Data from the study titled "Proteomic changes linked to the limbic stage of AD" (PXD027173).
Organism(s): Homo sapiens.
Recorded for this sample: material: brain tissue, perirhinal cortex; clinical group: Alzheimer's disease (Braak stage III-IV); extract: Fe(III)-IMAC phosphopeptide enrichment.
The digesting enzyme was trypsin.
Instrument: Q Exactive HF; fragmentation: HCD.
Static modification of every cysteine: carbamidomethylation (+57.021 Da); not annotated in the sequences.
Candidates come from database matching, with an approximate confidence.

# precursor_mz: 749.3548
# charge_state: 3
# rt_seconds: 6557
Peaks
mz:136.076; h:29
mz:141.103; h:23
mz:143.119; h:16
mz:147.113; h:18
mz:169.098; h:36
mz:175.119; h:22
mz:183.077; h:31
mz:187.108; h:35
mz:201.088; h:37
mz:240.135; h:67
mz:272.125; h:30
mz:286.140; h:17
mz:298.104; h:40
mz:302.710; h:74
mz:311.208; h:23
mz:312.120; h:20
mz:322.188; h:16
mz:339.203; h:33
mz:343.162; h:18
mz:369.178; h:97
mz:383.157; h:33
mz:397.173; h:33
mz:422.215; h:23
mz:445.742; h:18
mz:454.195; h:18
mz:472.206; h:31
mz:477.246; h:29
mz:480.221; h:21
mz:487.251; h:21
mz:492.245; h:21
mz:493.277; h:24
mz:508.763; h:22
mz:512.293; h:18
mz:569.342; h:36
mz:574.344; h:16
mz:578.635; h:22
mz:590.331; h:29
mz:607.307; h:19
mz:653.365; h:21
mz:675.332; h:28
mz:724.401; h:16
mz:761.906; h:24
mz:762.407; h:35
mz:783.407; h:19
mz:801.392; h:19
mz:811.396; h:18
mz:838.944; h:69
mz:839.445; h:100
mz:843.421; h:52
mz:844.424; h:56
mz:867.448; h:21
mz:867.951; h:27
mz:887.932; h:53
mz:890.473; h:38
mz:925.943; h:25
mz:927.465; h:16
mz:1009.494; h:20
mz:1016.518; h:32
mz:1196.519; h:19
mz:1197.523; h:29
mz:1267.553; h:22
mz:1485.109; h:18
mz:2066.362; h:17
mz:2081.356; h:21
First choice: EAEAAPGPPGALAGS[+79.9663]PTELQFR
Match probability: 90%
Mods: phosphorylation on S15
Formula: C95H149N26O35P
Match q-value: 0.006
From protein: Arf-GAP with coiled-coil, ANK repeat and PH domain-containing protein 3 (ACAP3, Q96P50)
Precursor neutral mass: 2245.043 Da
Marked peaks:
175.119,y1
322.188,y2
890.473,y7
445.742,y7++
887.932,y17++
201.088,b2
472.206,b5
1016.518,y9-H3PO4
508.763,y9-H3PO4++
761.906,y15-H3PO4++
838.944,y17-H3PO4++
183.077,b2-H2O
312.120,b3-H2O
383.157,b4-H2O
454.195,b5-H2O
240.135,internal AAP
272.125,internal AEA
339.203,internal PGAL
343.162,internal AEAA
369.178,internal EAAP
477.246,internal PGPPGA
762.407,y15-H3PO4++ iso1
839.445,y17-H3PO4++ iso1